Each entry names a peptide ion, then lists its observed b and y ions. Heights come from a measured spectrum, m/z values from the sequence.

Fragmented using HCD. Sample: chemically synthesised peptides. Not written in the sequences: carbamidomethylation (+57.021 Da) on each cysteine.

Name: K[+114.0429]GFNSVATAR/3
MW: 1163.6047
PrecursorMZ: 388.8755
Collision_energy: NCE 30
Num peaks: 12
175.119 11 y1
246.156 5 y2
300.167 4 b2
324.659 2 b5 2+
347.204 19 y3
418.241 100 y4
447.235 9 b3
517.309 8 y5
561.278 9 b4
604.341 3 y6
648.310 24 b5
747.378 1 b6

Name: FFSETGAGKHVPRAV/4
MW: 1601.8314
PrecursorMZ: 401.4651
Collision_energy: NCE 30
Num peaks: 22
118.086 2 y1
221.642 4 y4 2+
295.144 18 b2
312.191 2 y9 3+
331.198 1 y10 3+
339.706 18 y6 2+
345.224 3 y3
364.881 2 y11 3+
382.176 8 b3
403.753 3 y7 2+
432.264 14 y8 2+
442.277 100 y4
467.783 14 y9 2+
496.293 46 y10 2+
511.219 1 b4
541.346 28 y5
546.817 59 y11 2+
611.339 18 y12 2+
654.855 29 y13 2+
678.405 37 y6
806.500 2 y7
863.521 3 y8

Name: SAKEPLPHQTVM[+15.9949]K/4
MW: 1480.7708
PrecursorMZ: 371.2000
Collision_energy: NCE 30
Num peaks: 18
147.113 31 y1
159.076 19 b2
208.611 4 b4 2+
257.137 24 b5 2+
287.171 26 b3
294.148 31 y2
380.195 78 y6 2+
393.217 10 y3
399.210 11 y10 3+
416.214 86 b4
428.721 100 y7 2+
485.263 16 y8 2+
494.264 16 y4
513.267 88 b5
545.288 15 b10 2+
622.323 28 y5
759.382 18 y6
856.435 7 y7

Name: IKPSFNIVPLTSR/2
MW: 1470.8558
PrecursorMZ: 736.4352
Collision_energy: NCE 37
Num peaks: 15
175.119 13 y1
242.186 5 b2
262.151 4 y2
363.199 4 y3
476.283 3 y4
573.340 91 b5
615.846 7 y11 2+
672.404 57 y6
679.893 9 y12 2+
687.382 1 b6
785.488 26 y7
899.535 36 b8
1046.599 29 y9
1133.631 36 y10
1230.684 100 y11

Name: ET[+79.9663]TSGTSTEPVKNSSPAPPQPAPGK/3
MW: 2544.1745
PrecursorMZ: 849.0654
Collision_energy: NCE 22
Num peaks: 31
147.113 3 y1
301.187 30 y3
311.064 6 b2
396.224 47 y8 2+
469.277 20 y5
480.269 87 y10 2+
523.785 12 y11 2+
567.301 4 y12 2+
688.370 16 y14 2+
694.388 8 y7
750.317 6 b14 2+
786.431 47 y16 2+
791.441 90 y8
793.833 28 b15 2+
850.952 11 y17 2+
862.478 8 y9
877.878 30 b17 2+
901.476 9 y18 2+
944.992 24 y19 2+
959.531 100 y10
974.335 6 b9
995.516 11 y20 2+
1024.026 21 y21 2+
1038.960 13 b20 2+
1046.563 11 y11
1067.542 13 y22 2+
1118.066 13 y23 2+
1123.005 11 b22 2+
1133.595 4 y12
1170.456 4 b11
1586.658 5 b15